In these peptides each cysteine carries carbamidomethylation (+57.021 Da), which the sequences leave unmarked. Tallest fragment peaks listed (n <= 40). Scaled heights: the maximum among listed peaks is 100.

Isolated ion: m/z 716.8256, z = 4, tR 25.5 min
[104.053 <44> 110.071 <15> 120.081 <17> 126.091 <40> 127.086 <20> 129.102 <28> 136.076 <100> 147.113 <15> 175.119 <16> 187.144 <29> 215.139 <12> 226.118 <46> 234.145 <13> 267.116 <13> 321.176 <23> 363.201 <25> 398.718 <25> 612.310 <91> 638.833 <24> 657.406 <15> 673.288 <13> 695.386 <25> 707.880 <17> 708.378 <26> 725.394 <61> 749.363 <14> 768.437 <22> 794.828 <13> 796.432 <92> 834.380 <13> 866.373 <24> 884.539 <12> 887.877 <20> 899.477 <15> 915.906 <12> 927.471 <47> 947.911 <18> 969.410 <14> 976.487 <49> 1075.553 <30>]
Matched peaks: 147.113 (y1), 234.145 (y2), 321.176 (y3), 794.828 (y12++), 887.877 (y14++), 969.410 (y15++), 612.310 (b6), 725.394 (b7), 363.201 (b7++), 796.432 (b8), 398.718 (b8++), 927.471 (b9), 129.102 (y1-H2O), 768.437 (a8), 899.477 (a9), 104.053 (imm. M), 110.071 (imm. H), 136.076 (imm. Y)
Proposed peptides:
1. RPTGAELAMYSVM[+15.9949]WSEHCSYK[+43.0058]SSK, probability 30%
Precursor neutral mass: 2863.273 Da

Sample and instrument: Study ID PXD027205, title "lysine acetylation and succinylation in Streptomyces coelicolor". Sample: Streptomyces coelicolor. Conditions of this sample: strain: M145; material: mycelium cells; medium: TSB with 50 mM glucose; time: log phase, 2 days. Proteolysis: trypsin. MS/MS on Q Exactive HF-X, fragmentation by HCD.